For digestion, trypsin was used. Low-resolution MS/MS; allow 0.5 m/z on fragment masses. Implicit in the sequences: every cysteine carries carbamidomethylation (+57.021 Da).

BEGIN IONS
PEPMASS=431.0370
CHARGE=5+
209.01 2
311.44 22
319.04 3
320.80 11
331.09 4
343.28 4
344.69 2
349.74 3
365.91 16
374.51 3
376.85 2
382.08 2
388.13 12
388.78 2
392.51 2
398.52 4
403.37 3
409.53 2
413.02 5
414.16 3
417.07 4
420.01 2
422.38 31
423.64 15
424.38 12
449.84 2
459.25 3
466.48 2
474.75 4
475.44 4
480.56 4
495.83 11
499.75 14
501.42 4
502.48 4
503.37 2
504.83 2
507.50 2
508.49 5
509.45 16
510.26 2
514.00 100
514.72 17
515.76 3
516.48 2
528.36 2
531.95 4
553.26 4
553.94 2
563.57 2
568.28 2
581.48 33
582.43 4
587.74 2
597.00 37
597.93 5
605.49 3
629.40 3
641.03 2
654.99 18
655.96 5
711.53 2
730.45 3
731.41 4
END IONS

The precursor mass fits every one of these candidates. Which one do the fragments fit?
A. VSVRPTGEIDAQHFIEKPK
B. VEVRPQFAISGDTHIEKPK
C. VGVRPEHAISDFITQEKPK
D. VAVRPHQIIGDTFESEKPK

Choose C, VGVRPEHAISDFITQEKPK.

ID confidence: very strong
Assigned peaks: 320.80 = b9^3, 365.91 = y6^2, 388.13 = b11^3 or b7^2, 422.38 = y7^2, 423.64 = b8^2, 495.83 = y8^2, 501.42 = y4, 509.45 = b5, 510.26 = b5+i, 514.72 = b10-H2O^2, 581.48 = b11^2, 597.00 = y10^2, 629.40 = y5, 654.99 = b12^2, 730.45 = y6